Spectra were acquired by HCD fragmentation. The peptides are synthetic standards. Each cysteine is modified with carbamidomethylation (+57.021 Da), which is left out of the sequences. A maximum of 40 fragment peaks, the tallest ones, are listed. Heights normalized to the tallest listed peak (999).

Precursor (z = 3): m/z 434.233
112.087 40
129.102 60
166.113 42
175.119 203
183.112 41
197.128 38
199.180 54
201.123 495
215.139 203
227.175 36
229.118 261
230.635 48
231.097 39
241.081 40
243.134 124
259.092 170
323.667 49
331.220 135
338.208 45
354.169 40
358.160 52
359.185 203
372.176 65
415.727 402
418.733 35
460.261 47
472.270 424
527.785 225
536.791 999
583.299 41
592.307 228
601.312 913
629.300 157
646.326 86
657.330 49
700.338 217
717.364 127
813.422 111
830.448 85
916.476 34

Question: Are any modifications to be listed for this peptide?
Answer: No, nothing to report.

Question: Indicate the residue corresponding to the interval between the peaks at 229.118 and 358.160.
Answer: Gap 129.042: glutamate (E), residue mass 129.043.

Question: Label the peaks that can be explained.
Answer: 112.087: immonium R-17, 166.113: y2^2, 175.119: y1, 199.180: internal-IL-28, 201.123: a2, 215.139: internal-EI-28, 227.175: internal-IL, 229.118: b2, 230.635: y3^2, 231.097: internal-EE-28, 241.081: internal-EE-18, 243.134: internal-EI, 259.092: internal-EE, 323.667: y5^2, 331.220: y2, 358.160: b3, 359.185: y6^2, 372.176: internal-EEI, 415.727: y7^2, 460.261: y3, 472.270: y8^2, 527.785: y9-18^2, 536.791: y9^2, 592.307: y10-18^2, 601.312: y10^2, 629.300: y5-17, 646.326: y5, 700.338: y6-17, 717.364: y6, 813.422: y7-17, 830.448: y7

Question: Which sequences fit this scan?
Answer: VEEILAGEERR
Posterior probability: 99%

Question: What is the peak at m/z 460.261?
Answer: m/z 460.261 is due to y3, that is, the last 3 residues (ERR), charge 1+.

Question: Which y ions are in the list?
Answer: y1, y2, y3, y5, y6, y7, y8, y9 and y10.

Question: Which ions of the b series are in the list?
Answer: b2 and b3.